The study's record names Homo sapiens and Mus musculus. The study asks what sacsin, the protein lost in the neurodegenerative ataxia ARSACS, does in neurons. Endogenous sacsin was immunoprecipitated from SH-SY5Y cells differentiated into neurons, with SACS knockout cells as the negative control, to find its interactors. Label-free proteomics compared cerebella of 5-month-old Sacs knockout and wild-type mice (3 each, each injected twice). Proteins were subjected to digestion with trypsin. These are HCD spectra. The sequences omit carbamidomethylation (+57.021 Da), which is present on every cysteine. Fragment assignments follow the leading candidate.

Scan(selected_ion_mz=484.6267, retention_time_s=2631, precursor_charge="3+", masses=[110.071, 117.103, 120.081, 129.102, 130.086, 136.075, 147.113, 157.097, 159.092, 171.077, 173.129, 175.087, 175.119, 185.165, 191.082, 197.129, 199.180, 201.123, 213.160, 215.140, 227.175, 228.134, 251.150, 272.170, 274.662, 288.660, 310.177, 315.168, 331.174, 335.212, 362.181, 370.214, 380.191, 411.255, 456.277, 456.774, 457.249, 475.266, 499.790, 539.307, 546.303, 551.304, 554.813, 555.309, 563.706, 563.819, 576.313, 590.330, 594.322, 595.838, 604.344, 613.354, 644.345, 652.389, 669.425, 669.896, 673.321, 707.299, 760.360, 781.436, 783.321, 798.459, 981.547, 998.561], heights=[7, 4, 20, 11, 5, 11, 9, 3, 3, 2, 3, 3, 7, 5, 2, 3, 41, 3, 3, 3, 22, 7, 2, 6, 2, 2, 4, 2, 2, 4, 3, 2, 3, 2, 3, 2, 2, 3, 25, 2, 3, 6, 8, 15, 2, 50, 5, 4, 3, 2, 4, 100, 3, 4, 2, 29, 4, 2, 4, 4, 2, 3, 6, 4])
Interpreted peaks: 173.129 (int SI-CO); 175.119 (y1); 185.165 (int LV-CO); 199.180 (a2); 201.123 (int SI); 213.160 (int LV); 227.175 (b2); 228.134 (int VQ); 272.170 (y2); 315.168 (int VQS); 335.212 (y5++); 456.277 (y7++); 499.790 (y8++); 539.307 (y4-NH3); 554.813 (y9-H2O++); 555.309 (y9-NH3++); 563.819 (y9++); 604.344 (y10-H2O++); 613.354 (y10++); 652.389 (y5-NH3); 669.896 (y11++); 781.436 (y6-NH3); 798.459 (y6); 981.547 (y8-NH3)
Peptide candidates:
1) LLVQSIELQRPR | 99%
Mods: none
Formula: C64H114N20O18
Calculated mass: 1450.8620 Da
Precursor mass error: -2.6 ppm
Share of listed intensity explained: 69%
Cleavages seen: 9 of 11
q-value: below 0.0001
Neutral mass: 1450.858 Da